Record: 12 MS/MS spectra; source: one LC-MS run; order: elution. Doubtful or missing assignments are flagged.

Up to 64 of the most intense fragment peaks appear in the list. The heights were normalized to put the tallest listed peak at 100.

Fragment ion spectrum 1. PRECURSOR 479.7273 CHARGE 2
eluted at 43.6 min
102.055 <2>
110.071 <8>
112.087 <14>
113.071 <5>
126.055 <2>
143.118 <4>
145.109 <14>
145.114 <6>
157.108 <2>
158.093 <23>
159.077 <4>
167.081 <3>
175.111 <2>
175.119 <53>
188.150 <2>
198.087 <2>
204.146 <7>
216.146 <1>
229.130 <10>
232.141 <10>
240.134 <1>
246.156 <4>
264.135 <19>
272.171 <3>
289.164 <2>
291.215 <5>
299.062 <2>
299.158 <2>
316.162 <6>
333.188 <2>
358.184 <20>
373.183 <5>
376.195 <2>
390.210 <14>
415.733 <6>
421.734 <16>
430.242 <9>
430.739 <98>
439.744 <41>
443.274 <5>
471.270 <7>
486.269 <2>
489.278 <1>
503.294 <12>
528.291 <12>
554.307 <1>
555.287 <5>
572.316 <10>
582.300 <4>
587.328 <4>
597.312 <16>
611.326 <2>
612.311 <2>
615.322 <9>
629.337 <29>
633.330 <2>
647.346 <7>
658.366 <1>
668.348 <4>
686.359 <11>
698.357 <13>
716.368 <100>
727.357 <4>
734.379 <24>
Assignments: y1 +R (175.119) | y2 +A (246.156) | y3 +S (333.188) | y4 +G (390.210) | y5 +L (503.294) | b1 +(itraq4)-S (232.141) | b2 +G (289.164) | y1-H2O (157.108) | y1-NH3 (158.093) | y2-NH3 (229.130) | y3-NH3 (316.162) | y4-NH3 (373.183) | y5-NH3 (486.269) | y6-H3PO4 (572.316) | y7-H3PO4 (629.337) | b3-H3PO4 (358.184) | b4-H3PO4 (471.270) | b5-H3PO4 (528.291) | b6-H3PO4 (615.322) | b7-H3PO4 (686.359) | a1 (204.146) | precursor-H3PO4(2+) (430.739) | internal-SA (159.077) | imm R-NH3 (112.087) | cleaved tag (145.109)
Best hit: (itraq4)-SGS(ph)LGSAR
Conf.: 0.99
Formula: C32[13C]3H64N12[15N]O16P | Protein's organism: Mus musculus | Observed mass: 957.440 Da

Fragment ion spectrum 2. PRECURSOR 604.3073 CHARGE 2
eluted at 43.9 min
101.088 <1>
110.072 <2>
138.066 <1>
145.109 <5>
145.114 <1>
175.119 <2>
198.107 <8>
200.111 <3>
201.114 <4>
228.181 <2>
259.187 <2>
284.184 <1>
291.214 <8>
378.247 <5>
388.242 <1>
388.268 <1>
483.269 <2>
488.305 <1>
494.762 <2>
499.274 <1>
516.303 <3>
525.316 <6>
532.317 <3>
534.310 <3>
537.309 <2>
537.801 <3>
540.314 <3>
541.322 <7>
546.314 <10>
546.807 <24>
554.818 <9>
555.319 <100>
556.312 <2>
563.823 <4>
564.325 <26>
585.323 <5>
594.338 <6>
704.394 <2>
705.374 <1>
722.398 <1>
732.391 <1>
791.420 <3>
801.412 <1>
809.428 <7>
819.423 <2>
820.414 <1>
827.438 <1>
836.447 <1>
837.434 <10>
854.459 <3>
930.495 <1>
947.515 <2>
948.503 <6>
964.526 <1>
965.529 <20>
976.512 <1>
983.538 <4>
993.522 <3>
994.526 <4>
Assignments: y1 +K(itraq4) (291.214) | y2 +S (378.247) | y3 +F (525.316) | b2 +(itraq4)-RS (388.242) | b3 +Q (516.303) | y4-H3PO4 (594.338) | y5-H3PO4 (722.398) | y6-H3PO4 (809.428) | b3-NH3 (499.274) | b4-H3PO4 (585.323) | b5-H3PO4 (732.391) | b6-H3PO4 (819.423) | a3 (488.305) | precursor-H3PO4(2+) (555.319) | cleaved tag (145.109)
Best hit: (itraq4)-RSQS(ph)FSK(itraq4)
Conf.: 0.99
Formula: C43[13C]6H83N14[15N]2O17P | Protein's organism: Mus musculus | Observed mass: 1206.600 Da

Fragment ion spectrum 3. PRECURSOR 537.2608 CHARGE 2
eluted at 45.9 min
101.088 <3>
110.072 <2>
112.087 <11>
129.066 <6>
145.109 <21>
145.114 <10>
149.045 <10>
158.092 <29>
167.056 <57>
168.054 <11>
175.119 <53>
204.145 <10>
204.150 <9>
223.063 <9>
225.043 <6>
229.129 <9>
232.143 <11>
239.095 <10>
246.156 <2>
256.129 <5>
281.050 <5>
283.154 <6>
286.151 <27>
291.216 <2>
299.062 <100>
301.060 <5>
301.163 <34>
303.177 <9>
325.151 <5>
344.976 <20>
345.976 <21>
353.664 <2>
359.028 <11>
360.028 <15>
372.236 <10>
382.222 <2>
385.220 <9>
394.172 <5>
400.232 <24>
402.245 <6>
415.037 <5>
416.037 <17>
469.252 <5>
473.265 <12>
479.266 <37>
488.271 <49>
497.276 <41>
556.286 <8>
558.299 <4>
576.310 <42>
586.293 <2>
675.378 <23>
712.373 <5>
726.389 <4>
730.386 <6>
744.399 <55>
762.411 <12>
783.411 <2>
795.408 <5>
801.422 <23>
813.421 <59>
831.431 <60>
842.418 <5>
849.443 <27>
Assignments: y1 +R (175.119) | y2 +A (246.156) | y3 +G (303.177) | y4 +V (402.245) | y6 +SS (576.310) | y7 +V (675.378) | b1 +(itraq4)-S (232.143) | y1-NH3 (158.092) | y2-NH3 (229.129) | y3-NH3 (286.151) | y4-NH3 (385.220) | y6-H2O (558.299) | y8-H3PO4 (744.399) | b2-H3PO4 (301.163) | b3-H3PO4 (400.232) | b7-H3PO4 (730.386) | b8-H3PO4 (801.422) | a1 (204.145) | precursor-H3PO4(2+) (488.271) | imm R-NH3 (112.087) | cleaved tag (145.109)
Best hit: (itraq4)-SS(ph)VSSVGAR
Conf.: 0.85
Runners-up: (itraq4)-S(ph)SVSSVGAR - 0.15
Same sequence; the site is what is uncertain.
Formula: C37[13C]3H73N13[15N]O18P | Protein's organism: Mus musculus | Observed mass: 1072.507 Da

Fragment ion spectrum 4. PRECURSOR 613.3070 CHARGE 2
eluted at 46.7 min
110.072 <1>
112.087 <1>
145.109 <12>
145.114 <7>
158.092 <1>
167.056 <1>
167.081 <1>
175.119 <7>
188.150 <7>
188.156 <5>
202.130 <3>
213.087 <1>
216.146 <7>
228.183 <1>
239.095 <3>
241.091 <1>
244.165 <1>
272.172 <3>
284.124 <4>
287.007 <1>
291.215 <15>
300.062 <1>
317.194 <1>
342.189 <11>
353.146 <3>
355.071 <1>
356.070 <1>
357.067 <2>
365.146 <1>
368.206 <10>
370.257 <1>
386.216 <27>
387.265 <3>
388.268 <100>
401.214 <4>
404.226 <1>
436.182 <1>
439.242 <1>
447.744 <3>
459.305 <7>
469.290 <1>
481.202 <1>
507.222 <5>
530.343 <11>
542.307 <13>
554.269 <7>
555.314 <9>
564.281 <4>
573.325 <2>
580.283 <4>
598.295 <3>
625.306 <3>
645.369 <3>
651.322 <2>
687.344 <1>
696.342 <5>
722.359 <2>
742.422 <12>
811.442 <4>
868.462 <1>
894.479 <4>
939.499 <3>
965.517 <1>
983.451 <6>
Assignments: y1 +K(itraq4) (291.215) | y2 +P (388.268) | y3 +A (459.305) | y4 +A (530.343) | y5 +D (645.369) | y6 +P (742.422) | b1 +(itraq4)-A (216.146) | b2 +T (317.194) | y2-H2O (370.257) | y7-H3PO4 (811.442) | b3-H3PO4 (386.216) | b5-H3PO4 (598.295) | a1 (188.150) | internal-PD (213.087) | internal-PDA (284.124) | cleaved tag (145.109)
Best hit: (itraq4)-ATS(ph)PDAAPK(itraq4)
Conf.: 0.99
Formula: C44[13C]6H85N12[15N]2O19P | Protein's organism: Mus musculus | Observed mass: 1224.599 Da

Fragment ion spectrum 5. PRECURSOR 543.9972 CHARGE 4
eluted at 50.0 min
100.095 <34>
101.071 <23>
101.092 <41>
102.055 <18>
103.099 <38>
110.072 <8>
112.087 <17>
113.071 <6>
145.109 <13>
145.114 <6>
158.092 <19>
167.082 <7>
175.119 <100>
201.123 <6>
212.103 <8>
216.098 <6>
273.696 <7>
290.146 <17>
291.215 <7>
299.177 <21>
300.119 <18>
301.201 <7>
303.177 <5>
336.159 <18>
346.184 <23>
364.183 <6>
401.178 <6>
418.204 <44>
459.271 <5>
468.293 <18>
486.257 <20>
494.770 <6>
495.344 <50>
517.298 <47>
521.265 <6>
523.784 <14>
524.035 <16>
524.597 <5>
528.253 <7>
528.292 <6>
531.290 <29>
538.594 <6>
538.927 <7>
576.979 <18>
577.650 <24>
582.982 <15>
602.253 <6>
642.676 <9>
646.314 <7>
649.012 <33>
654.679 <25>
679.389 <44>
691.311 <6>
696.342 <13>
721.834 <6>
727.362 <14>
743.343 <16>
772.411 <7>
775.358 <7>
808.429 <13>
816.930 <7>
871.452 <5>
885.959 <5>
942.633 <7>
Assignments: y1 +R (175.119) | y2 +D (290.146) | y4 +LQ (531.290) | y5 +D (646.314) | y6 +E (775.358) | b2 +(itraq4)-GT (303.177) | b3 +D (418.204) | y1-NH3 (158.092) | y3-NH3 (401.178) | b5-H3PO4 (602.253) | b7-H3PO4(2+) (486.257) | imm Q (101.071) | imm E (102.055) | imm R-NH3 (112.087) | cleaved tag (145.109)
Best hit: (itraq4)-GTDDS(ph)PK(itraq4)NSQEDLQDR
Conf.: 0.95
Formula: C78[13C]6H138N25[15N]2O38P | Observed mass: 2171.960 Da

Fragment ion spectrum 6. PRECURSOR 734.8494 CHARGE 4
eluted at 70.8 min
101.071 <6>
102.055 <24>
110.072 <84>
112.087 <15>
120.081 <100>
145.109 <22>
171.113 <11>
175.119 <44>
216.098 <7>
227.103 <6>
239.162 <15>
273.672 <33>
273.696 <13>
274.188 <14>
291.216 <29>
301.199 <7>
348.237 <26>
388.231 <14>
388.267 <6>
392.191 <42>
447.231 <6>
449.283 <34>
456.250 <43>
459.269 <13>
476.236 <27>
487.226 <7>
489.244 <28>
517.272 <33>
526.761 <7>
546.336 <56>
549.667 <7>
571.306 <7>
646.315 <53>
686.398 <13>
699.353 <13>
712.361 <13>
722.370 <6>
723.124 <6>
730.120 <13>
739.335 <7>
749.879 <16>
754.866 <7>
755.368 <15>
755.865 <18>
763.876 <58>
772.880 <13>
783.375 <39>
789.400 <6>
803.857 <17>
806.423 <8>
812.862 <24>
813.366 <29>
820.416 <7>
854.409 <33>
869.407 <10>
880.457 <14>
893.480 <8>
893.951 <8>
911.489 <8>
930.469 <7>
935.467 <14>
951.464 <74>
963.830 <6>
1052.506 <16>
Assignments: y1 +R (175.119) | y2 +V (274.188) | y3 +N (388.231) | y4 +E (517.272) | y5 +E (646.315) | y6 +H (783.375) | y6(2+) (392.191) | y7 +A (854.409) | y8 +P (951.464) | y8(2+) (476.236) | y9 +T (1052.506) | y9(2+) (526.761) | b13(2+) (812.862) | b14(2+) +I (869.407) | y13-H2O(2+) (755.865) | b4-H2O (571.306) | b7-H3PO4 (911.489) | b7-H3PO4(2+) (456.250) | b12-H3PO4(2+) (699.353) | b12-H2O(2+) (739.335) | b13-H3PO4(2+) (763.876) | b13-H2O(2+) (803.857) | b14-H3PO4(2+) (820.416) | b15-H3PO4(2+) (893.951) | internal-TN (216.098) | imm E (102.055) | imm H (110.072) | imm R-NH3 (112.087) | imm F (120.081) | cleaved tag (145.109) | b13(2+) iso1 (813.366)
Best hit: (itraq4)-RNSSPRS(ph)PTNSSEIFTPAHEENVR
Conf.: 0.65
Runners-up: (itraq4)-RNSS(ph)PRSPTNSSEIFTPAHEENVR - 0.25; (itraq4)-RNS(ph)SPRSPTNSSEIFTPAHEENVR - 0.05
Same sequence; the site is what is uncertain.
Protein's organism: Mus musculus | Observed mass: 2935.368 Da

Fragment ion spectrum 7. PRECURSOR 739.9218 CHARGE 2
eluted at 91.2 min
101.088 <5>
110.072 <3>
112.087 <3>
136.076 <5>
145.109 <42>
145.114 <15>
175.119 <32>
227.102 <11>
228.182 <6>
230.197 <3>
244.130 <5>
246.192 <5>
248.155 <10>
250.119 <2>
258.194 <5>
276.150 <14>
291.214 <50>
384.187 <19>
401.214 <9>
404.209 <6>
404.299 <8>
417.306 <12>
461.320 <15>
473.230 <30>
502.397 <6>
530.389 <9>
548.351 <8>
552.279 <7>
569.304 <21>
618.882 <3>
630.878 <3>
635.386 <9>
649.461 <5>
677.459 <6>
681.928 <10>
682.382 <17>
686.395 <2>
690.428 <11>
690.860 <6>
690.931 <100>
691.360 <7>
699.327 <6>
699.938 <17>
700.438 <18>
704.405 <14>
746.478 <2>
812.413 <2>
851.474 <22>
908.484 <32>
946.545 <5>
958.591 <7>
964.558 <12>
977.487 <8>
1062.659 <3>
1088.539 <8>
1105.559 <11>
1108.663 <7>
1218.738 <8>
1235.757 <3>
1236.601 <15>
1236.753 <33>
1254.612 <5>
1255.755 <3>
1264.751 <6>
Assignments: y1 +K(itraq4) (291.214) | y2 +L (404.299) | y3 +G (461.320) | y4 +S (548.351) | y5 +S (635.386) | b1 +(itraq4)-K(itraq4) (417.306) | b2 +L (530.389) | b3 +F (677.459) | y6-H3PO4 (704.405) | y7-H3PO4 (851.474) | y8-H3PO4 (964.558) | b4-H3PO4 (746.478) | a2 (502.397) | a3 (649.461) | precursor-H3PO4(2+) (690.931) | cleaved tag (145.109)
Best hit: (itraq4)-K(itraq4)LFS(ph)SSGLK(itraq4)
Conf.: 0.98
Formula: C56[13C]9H112N14[15N]3O19P | Protein's organism: Mus musculus | Observed mass: 1477.829 Da

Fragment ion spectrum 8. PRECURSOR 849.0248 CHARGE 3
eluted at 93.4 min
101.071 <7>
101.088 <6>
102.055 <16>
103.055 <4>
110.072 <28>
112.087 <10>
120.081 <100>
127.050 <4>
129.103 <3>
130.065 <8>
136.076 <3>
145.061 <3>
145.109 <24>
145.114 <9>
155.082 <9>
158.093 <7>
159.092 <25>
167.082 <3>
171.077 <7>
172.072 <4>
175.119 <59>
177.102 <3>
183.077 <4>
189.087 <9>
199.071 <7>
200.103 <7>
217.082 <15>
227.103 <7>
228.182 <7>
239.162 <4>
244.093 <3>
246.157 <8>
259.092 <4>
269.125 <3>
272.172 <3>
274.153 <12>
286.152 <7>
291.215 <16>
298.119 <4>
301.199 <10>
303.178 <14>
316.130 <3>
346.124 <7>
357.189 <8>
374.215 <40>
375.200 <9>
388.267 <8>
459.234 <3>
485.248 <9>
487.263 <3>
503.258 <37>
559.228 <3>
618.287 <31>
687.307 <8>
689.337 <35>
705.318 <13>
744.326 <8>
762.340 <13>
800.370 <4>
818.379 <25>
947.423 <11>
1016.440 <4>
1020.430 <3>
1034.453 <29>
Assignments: y1 +R (175.119) | y2 +Q (303.178) | y3 +A (374.215) | y5 +WE (689.337) | y6 +E (818.379) | y7 +E (947.423) | y8 +S (1034.453) | b1 +(itraq4)-E (274.153) | b2 +T (375.200) | b3 +Q (503.258) | b4 +D (618.287) | b5 +S (705.318) | b6 +G (762.340) | b9 +SGN (1020.430) | y1-NH3 (158.093) | y2-NH3 (286.152) | y6-H2O (800.370) | y8-H2O (1016.440) | b2-H2O (357.189) | b3-H2O (485.248) | b5-H2O (687.307) | b6-H2O (744.326) | a1 (246.157) | internal-SG-H2O (127.050) | internal-SG (145.061) | internal-GN (172.072) | internal-SE-CO (189.087) | internal-SE-H2O (199.071) | internal-AQ (200.103) | internal-SE (217.082) | internal-QD (244.093) | internal-EE (259.092) | internal-EW-H2O (298.119) | internal-EW (316.130) | internal-SEE (346.124) | imm Q (101.071) | imm E (102.055) | imm R-NH3 (112.087) | imm F (120.081) | imm W (159.092) | cleaved tag (145.109)
Best hit: (itraq4)-ETQDSGSGNDDGGFSEEWEAQR
Conf.: 0.99
Formula: C100[13C]3H149N30[15N]O45 | Protein's organism: Mus musculus | Observed mass: 2544.053 Da

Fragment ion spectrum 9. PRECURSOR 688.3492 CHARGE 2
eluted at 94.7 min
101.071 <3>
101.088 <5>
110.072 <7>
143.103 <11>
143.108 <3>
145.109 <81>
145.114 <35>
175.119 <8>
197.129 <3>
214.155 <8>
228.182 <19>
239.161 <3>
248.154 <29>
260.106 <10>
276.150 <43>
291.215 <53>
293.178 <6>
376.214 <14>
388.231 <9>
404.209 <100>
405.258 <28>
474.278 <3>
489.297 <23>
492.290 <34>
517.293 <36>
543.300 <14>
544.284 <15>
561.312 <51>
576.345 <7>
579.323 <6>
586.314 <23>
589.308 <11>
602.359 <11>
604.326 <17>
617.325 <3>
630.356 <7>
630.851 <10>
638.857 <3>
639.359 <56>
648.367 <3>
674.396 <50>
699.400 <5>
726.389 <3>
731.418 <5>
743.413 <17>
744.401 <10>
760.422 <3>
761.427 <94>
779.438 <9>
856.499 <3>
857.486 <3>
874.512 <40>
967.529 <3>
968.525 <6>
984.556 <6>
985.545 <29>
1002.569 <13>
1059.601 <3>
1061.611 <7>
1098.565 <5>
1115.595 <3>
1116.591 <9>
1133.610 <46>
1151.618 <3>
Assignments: y1 +K(itraq4) (291.215) | y2 +N (405.258) | y3 +S (492.290) | b1 +(itraq4)-M (276.150) | b2 +Q (404.209) | b3 +I (517.293) | b4 +S (604.326) | y2-NH3 (388.231) | y3-H2O (474.278) | y4-H3PO4 (561.312) | y5-H3PO4 (674.396) | y6-H3PO4 (761.427) | y7-H3PO4 (874.512) | y8-H3PO4 (1002.569) | b4-H2O (586.314) | b5-H2O (699.400) | a1 (248.154) | a2 (376.214) | a3 (489.297) | precursor-H3PO4(2+) (639.359) | imm Q (101.071) | cleaved tag (145.109)
Best hit: (itraq4)-MQISLS(ph)SNK(itraq4)
Conf.: 0.98
Formula: C49[13C]6H99N14[15N]2O20PS | Protein's organism: Mus musculus | Observed mass: 1374.684 Da

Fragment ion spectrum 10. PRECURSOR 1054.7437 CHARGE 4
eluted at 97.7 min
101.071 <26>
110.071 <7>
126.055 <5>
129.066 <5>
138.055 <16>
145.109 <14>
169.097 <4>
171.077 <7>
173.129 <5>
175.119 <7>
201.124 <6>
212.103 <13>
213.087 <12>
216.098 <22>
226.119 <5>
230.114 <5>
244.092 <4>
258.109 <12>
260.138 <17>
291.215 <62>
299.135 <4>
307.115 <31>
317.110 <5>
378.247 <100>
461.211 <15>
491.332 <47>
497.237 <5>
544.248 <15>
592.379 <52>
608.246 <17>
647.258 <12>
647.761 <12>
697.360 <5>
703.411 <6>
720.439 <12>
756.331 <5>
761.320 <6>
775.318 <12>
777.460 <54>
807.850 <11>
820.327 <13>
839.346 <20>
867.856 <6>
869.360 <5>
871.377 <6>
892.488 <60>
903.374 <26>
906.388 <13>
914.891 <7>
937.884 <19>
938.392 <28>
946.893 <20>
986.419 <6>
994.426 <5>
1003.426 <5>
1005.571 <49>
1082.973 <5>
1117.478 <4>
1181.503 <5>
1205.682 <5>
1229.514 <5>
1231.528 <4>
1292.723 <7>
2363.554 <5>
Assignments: y1 +K(itraq4) (291.215) | y2 +S (378.247) | y3 +L (491.332) | y4 +T (592.379) | y5 +Q (720.439) | y6 +G (777.460) | y7 +D (892.488) | y8 +I (1005.571) | y10 +SL (1205.682) | y11 +S (1292.723) | b1 +(itraq4)-D (260.138) | b3 +SN (461.211) | b4 +M(ox) (608.246) | b6 +PD (820.327) | b10(2+) (647.258) | b12(2+) +QQ (775.318) | b13(2+) +Q (839.346) | b14(2+) +G (867.856) | b15(2+) +A (903.374) | b16(2+) +S (946.893) | b17(2+) +L (1003.426) | y5-NH3 (703.411) | b4-CH4SO (544.248) | b6-CH4SO (756.331) | b10-CH4SO (1229.514) | b16-H2O(2+) (937.884) | b17-H2O(2+) (994.426) | b20-NH3(2+) (1117.478) | b21-NH3(2+) (1181.503) | internal-GA (129.066) | internal-SL-CO (173.129) | internal-SL (201.124) | internal-QT-H2O (212.103) | internal-PD (213.087) | internal-SQ (216.098) | internal-QT (230.114) | internal-DQ (244.092) | internal-DNS (317.110) | imm Q (101.071) | cleaved tag (145.109) | b10(2+) iso1 (647.761) | b16-H2O(2+) iso1 (938.392)
Best hit: (itraq4)-DSNM(ox)PDSRDDQQQGASLGTSQDNSQTSSLIDGQTLSK(itraq4)
Conf.: 0.99
Formula: C161[13C]6H275N51[15N]2O72S | Protein's organism: Mus musculus | Observed mass: 4214.946 Da

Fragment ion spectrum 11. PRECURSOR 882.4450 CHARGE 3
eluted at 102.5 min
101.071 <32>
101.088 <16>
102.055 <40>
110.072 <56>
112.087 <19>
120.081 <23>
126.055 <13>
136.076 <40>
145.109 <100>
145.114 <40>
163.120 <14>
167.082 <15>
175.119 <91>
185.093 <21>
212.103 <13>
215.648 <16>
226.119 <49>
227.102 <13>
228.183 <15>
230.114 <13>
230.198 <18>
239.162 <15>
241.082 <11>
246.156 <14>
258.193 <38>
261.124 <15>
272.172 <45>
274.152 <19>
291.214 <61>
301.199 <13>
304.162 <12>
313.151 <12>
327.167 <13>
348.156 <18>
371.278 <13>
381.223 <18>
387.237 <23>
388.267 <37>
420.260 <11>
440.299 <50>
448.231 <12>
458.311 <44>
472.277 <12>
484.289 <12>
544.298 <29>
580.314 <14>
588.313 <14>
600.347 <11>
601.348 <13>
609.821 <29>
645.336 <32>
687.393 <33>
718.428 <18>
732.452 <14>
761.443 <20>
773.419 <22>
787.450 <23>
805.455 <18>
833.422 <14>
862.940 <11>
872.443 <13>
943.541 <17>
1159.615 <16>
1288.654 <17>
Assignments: y1 +R (175.119) | y2 +E (304.162) | y5 +GQK(itraq4) (761.443) | y5(2+) (381.223) | b1 +(itraq4)-L (258.193) | b2 +L (371.278) | b3 +S (458.311) | b5 +PY (718.428) | b6 +S (805.455) | y4-NH3 (687.393) | y7-H3PO4 (943.541) | y7-H3PO4(2+) (472.277) | y9-H3PO4 (1159.615) | y9-H3PO4(2+) (580.314) | y10-H3PO4 (1288.654) | b3-H2O (440.299) | b6-H2O (787.450) | a1 (230.198) | internal-SPQ (313.151) | internal-PQT (327.167) | internal-SPY (348.156) | imm Q (101.071) | imm E (102.055) | imm R-NH3 (112.087) | imm Y (136.076) | cleaved tag (145.109)
Best hit: (itraq4)-LLSPYSPQTQETDS(ph)IGQK(itraq4)ER
Conf.: 0.99
Formula: C105[13C]6H182N29[15N]2O41P | Protein's organism: Mus musculus | Observed mass: 2644.313 Da

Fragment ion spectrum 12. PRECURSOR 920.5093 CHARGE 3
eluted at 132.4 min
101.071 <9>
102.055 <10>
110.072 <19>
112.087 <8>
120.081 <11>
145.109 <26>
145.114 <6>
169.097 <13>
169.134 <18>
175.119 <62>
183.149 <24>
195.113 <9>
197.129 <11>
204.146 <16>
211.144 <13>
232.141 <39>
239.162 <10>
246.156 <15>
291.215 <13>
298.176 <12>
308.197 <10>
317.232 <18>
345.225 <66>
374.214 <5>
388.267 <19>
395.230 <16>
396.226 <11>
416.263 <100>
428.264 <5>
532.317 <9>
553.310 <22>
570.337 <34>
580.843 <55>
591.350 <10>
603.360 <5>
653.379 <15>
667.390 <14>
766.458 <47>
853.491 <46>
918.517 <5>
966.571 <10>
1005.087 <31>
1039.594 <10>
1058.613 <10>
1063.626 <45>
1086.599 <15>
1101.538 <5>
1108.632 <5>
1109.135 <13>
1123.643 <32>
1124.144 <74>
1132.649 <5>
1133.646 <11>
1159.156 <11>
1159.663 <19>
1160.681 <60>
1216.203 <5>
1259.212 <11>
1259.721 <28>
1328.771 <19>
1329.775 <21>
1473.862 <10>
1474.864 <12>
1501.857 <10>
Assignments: y1 +R (175.119) | y3 +AQ (374.214) | y5 +PV (570.337) | y7 +PV (766.458) | y8 +S (853.491) | y9 +I (966.571) | y10 +P (1063.626) | y10(2+) (532.317) | y11 +P (1160.681) | y11(2+) (580.843) | y13 +PA (1328.771) | y19(2+) (1005.087) | b1 +(itraq4)-S (232.141) | b2 +L (345.225) | b3 +A (416.263) | y5-NH3 (553.310) | y20-H3PO4(2+) (1039.594) | y22-H3PO4(2+) (1123.643) | y23-H3PO4(2+) (1159.156) | b6-H3PO4 (653.379) | b11-H3PO4(2+) (603.360) | b12-H3PO4(2+) (667.390) | b14-H3PO4 (1501.857) | b20-H2O(2+) (1086.599) | a1 (204.146) | a2 (317.232) | a3 (388.267) | internal-AP (169.097) | internal-PV-CO (169.134) | internal-PI-CO (183.149) | internal-PP (195.113) | internal-PV (197.129) | internal-PI (211.144) | internal-PIS (298.176) | internal-PPI (308.197) | internal-PPIS (395.230) | internal-PVAQ (396.226) | internal-PPISPV (591.350) | imm Q (101.071) | imm R-NH3 (112.087) | cleaved tag (145.109) | y22-H3PO4(2+) iso1 (1124.144) | y23-H3PO4(2+) iso1 (1159.663) | y13 iso1 (1329.775)
Best hit: (itraq4)-SLAPAS(ph)PVRLSQPAPPISPVPVAQR
Conf.: 0.99
Formula: C118[13C]3H204N34[15N]O36P | Protein's organism: Mus musculus | Observed mass: 2758.506 Da

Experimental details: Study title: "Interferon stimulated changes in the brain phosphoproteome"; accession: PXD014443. The sample under study is from Mus musculus. Urea/thiourea lysis, reduction/alkylation, trypsin digestion, 4-plex iTRAQ labelling, phosphopeptide enrichment into single, multi and non-phosphorylated pools, offline HILIC fractionation (10 fractions), DDA on Q Exactive Plus. Protease for the digest: trypsin.